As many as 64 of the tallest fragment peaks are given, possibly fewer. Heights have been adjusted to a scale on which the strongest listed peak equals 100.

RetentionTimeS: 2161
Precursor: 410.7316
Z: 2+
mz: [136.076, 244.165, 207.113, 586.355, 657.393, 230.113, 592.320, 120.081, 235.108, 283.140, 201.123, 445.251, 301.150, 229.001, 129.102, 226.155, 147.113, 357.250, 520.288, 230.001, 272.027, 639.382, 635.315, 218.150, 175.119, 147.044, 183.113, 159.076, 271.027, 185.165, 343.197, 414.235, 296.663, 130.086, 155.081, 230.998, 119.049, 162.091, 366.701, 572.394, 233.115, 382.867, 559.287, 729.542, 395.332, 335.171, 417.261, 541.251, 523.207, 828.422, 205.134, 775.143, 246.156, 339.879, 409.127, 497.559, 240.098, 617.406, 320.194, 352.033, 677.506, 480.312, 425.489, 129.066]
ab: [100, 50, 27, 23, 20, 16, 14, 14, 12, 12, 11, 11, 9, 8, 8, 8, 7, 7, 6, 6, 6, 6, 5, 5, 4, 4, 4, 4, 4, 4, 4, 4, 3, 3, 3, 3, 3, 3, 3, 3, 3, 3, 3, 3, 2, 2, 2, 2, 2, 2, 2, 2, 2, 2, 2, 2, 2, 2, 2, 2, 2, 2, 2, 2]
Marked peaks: y(1) 147.113; y(2) 244.165; y(3) 357.250; y(5) 586.355; y(6) 657.393; b(2) 235.108; y(1)-H2O 129.102; y(1)-NH3 130.086; y(2)-H2O 226.155; y(6)-H2O 639.382; y(6)-H2O^2 320.194; b(5)-H2O 559.287; a(2) 207.113; TQ internal 230.113; ATQ-H2O internal 283.140; ATQ internal 301.150; TQI internal 343.197; ATQI internal 414.235; imm Y 136.076
Top candidate: YATQIPK
Match confidence: 0.99
PTMs: none
Elemental formula: C38H61N9O11
Calculated monoisotopic mass: 819.4491 Da
Explained intensity: 64%
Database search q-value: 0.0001
Source protein: aspartate--tRNA ligase (CHLRE_06g279150v5, A8J1X8)
Observed mass: 819.449 Da

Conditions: The analysed material came from Chlamydomonas reinhardtii. Sample details: material: soluble secretome of mating gametes; extract: SDS-PAGE gel slice, tryptic digest. Proteolysis: trypsin. Tandem mass spectra were obtained on Orbitrap Fusion.